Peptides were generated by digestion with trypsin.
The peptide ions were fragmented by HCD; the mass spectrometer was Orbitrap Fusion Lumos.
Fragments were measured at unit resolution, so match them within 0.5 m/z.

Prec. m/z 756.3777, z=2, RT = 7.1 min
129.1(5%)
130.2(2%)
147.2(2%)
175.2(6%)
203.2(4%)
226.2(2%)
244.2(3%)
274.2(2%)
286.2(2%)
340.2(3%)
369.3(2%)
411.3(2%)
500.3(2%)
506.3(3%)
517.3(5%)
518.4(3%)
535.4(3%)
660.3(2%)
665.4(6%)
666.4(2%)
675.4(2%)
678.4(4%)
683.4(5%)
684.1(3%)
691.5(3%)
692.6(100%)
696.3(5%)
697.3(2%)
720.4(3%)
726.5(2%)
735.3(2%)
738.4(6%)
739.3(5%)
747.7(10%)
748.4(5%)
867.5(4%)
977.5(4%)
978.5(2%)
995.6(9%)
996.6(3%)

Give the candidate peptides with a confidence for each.
1. MAASRPYAETMRK | 0.99

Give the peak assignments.
y1-18 129.1
y1 147.2
a2 175.2
b2 203.2
b3 274.2
y2-17 286.2
b5-17 500.3
y4 535.4
prec-18^2+ 747.7
y8 995.6
y8 13C 996.6

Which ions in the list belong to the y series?
y1, y4 and y8.